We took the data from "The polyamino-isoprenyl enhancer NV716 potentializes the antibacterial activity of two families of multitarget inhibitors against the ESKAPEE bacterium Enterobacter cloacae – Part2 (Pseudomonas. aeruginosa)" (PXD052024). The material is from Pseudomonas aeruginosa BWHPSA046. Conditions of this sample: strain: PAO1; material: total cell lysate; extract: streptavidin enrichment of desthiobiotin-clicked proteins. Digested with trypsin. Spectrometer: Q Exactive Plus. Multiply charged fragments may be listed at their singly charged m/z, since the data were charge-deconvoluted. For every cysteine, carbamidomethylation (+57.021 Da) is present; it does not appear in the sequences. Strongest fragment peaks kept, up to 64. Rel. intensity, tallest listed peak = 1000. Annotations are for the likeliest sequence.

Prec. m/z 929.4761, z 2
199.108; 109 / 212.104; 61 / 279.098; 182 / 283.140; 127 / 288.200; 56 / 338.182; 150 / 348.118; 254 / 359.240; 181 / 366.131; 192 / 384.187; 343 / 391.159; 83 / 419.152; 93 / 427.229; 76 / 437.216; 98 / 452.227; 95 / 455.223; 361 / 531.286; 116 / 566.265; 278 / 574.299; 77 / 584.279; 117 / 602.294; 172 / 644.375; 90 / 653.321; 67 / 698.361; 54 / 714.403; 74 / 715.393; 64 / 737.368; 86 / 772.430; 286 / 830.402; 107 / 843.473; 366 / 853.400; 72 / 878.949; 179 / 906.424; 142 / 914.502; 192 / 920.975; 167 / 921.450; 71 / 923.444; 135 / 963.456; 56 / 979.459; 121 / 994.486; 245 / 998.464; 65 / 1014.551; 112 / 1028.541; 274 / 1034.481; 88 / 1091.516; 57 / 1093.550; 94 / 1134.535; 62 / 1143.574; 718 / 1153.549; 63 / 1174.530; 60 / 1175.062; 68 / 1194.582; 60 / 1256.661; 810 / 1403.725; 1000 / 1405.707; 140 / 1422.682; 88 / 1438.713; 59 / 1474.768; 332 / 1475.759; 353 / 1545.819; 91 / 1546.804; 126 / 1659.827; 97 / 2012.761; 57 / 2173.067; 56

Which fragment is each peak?
b2	199.108
PN internal	212.104
PNA internal	283.140
y2	288.200
y3	359.240
b4	384.187
a5	427.229
b5-H2O	437.216
b5	455.223
y5	531.286
a6	574.299
b6-H2O	584.279
b6	602.294
y6	644.375
b7-NH3	698.361
y8	772.430
b8	830.402
y9	843.473
y18^2	878.949
y10	914.502
p-NH3^2	920.975
b10-NH3	998.464
y11	1028.541
y12	1143.574
y13	1256.661
y14	1403.725
y15	1474.768
y15 isotope	1475.759
y16	1545.819
y17	1659.827

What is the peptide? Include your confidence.
TPNAAFLDNAAGALGDALR, very high

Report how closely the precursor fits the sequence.
The calculated m/z equals 929.4763; accordingly, the error equals -0.2 ppm.

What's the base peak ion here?
At m/z 1403.725 the ion is y14, which denotes the last 14 residues (FLDNAAGALGDALR), charge 1+.